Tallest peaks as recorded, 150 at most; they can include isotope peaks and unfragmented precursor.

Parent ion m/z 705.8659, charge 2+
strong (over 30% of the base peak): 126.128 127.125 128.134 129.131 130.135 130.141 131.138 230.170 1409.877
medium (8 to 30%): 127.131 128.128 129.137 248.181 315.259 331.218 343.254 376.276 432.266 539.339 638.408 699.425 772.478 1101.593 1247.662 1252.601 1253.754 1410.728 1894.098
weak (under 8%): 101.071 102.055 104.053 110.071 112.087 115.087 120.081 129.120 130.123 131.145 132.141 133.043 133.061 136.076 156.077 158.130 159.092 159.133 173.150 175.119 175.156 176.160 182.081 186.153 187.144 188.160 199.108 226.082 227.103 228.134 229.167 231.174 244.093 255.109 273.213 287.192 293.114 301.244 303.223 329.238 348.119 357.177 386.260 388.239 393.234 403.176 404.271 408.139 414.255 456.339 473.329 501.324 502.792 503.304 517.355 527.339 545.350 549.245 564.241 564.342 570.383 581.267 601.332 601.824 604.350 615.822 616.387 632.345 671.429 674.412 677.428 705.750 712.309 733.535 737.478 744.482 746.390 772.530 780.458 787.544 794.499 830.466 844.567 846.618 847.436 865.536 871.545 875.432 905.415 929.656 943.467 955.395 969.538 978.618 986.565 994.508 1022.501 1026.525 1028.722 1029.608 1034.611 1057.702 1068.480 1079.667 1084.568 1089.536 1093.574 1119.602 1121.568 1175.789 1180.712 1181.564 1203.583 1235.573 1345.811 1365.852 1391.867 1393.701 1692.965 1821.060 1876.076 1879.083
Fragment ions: 182.08 y1; 581.27 y4; 712.31 y5; 955.40 y7; 1068.48 y8; 343.25 b1; 456.34 b2; 570.38 b3; 699.43 b4; 830.47 b5; 986.57 b6; 1101.59 b7; 293.11 y2-NH3; 408.14 y3-NH3; 564.24 y4-NH3; 969.54 b6-NH3; 1084.57 b7-NH3; 315.26 a1; 671.43 a4; 1410.73 precursor; 101.07 Imm-Q; 102.06 Imm-E; 104.05 Imm-M; 112.09 Imm-R-NH3; 136.08 Imm-Y; 230.17 tag ion; 126.13 reporter; 127.13 reporter; 127.13 reporter; 128.13 reporter; 128.13 reporter; 129.13 reporter; 129.14 reporter; 130.14 reporter; 130.14 reporter; 131.14 reporter; 131.15 reporter; 132.14 reporter M+1; 231.17 tag ion M+1
Peptide call: (tmt)-ILNEMRDQY (prob. 0.90)
Elemental formula: C58[13C]4H100N15[15N]O19S
Theoretical neutral mass: 1409.7176 Da
Precursor error: -0.2 ppm
Bond coverage: 8 of 8
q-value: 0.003
Termini: one end was not made by the enzyme

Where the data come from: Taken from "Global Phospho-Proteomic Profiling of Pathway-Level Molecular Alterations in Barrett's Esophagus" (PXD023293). Organism of origin: Homo sapiens. Sample details: material: esophageal biopsy; multiplexed: Barrett's esophagus, paired adjacent normal and non-Barrett's control biopsies. The proteins were cleaved with trypsin. Tandem mass spectra were obtained on Q Exactive HF-X. Fragment m/z values are singly charged equivalents where a charge could be assigned, and as recorded otherwise.